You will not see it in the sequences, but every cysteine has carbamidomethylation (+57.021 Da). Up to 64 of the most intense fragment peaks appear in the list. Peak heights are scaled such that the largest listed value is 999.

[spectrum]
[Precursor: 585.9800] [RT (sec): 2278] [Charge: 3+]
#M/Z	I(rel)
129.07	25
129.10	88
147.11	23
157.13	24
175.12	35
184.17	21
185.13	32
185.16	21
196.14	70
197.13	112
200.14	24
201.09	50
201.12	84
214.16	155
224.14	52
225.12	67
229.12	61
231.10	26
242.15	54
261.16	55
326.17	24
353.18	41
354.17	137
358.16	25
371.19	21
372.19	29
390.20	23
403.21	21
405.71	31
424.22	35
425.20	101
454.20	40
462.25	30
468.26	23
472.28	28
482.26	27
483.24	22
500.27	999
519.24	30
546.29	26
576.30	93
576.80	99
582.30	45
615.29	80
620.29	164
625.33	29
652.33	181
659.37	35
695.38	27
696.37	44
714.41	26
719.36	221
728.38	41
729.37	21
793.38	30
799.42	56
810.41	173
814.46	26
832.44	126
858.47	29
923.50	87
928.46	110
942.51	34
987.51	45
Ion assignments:
- 719.36: y6
- 810.41: b8
- 620.29: y5
- 832.44: y7
- 129.10: y1-H2O
- 923.50: b9
- 201.12: a2
- 229.12: b2
- 261.16: y2
- 696.37: b7
- 454.20: int PNGAN
- 405.71: b8 2+
- 793.38: b8-NH3
- 462.25: b9 2+
- 519.24: y4
- 625.33: b6
- 372.19: y3-H2O
- 390.20: y3
- 147.11: y1
Interpretation: DLKPNGANILVTEENK at M+1
Reliability: 90%
Elemental formula: C75H127N21O27; Share of listed intensity explained: 30%; Protein: E3 ubiquitin-protein ligase HUWE1 (HUWE1, Q7Z6Z7); Protein's organism: Homo sapiens

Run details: Species of origin: Homo sapiens. Digestion was done with trypsin. The technique used to fragment the peptides was HCD.